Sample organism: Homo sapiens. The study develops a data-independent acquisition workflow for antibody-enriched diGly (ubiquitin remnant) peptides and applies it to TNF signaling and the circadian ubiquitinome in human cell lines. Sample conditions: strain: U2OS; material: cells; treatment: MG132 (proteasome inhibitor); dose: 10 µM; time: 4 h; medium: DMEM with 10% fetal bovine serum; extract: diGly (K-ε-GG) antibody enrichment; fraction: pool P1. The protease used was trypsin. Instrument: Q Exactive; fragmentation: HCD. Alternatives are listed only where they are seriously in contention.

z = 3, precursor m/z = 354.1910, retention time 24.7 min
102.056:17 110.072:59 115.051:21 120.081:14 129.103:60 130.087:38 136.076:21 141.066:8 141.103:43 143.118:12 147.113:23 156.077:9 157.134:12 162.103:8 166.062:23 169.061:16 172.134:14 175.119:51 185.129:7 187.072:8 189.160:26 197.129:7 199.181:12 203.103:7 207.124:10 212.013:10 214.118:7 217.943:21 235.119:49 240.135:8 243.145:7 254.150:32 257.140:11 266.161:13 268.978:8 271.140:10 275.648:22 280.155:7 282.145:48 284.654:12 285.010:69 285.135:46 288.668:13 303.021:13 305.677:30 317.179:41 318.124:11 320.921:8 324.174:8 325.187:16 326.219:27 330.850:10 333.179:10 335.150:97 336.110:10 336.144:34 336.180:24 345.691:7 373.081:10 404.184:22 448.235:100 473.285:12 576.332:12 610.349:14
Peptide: EGLAK[+114.0429]IC[+57.0215]R - firm
Chemical formula: C43H77N15O14S
Theoretical neutral mass: 1059.5495 Da
Mass error: +1.6 ppm
Matched intensity: 25%
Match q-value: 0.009
Assignments:
175.119	y1+ +R
335.150	y2+ +C[+57.0215]
448.235	y3+ +I
345.691	y4++ +K[+114.0429]
187.072	b2+ +EG
318.124	y2-NH3+
169.061	b2-H2O+
282.145	b3-H2O+
102.056	a1+